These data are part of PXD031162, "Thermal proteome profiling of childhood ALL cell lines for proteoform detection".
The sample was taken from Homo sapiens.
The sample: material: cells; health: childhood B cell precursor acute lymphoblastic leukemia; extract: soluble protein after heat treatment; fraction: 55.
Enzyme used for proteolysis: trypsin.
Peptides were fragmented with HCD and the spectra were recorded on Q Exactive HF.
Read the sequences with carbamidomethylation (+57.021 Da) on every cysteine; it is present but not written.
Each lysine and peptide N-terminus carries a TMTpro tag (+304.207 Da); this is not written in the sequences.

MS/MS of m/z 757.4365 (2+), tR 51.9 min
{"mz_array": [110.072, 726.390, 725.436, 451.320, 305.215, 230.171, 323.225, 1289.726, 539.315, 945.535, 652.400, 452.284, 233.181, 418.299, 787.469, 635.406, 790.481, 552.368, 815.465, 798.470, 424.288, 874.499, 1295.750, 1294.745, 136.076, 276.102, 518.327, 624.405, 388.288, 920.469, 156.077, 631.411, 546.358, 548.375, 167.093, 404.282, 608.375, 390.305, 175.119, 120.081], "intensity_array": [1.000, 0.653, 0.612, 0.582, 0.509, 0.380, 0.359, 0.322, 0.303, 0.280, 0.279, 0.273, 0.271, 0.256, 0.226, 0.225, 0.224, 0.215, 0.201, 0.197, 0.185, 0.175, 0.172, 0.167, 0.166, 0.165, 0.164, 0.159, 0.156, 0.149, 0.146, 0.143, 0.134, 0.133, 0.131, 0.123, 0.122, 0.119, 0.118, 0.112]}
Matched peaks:
451.320 y1 +K
552.368 y2 +T
452.284 b1 +F
539.315 b2 +S
652.400 b3 +I
815.465 b4 +Y
635.406 y3-CH4SO
798.470 y4-CH4SO
424.288 a1
624.405 a3
787.469 a4
725.436 precursor-CH4SO^2
120.081 immonium F
136.076 immonium Y
305.215 whole tag
Best candidate: FSIYM[Oxidation]TK, 0.99
Chemical formula: C58[13C]14H114N10[15N]4O18S
Monoisotopic mass: 1512.8507 Da
Mass error: +5.1 ppm
Bond coverage: 6 of 6
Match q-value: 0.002
Protein: Aspartate aminotransferase, mitochondrial (GOT2, P00505)
Protein positions: 398-404
Observed mass: 1512.858 Da
Specificity: one end was not made by the enzyme
Stretches of unproven order: none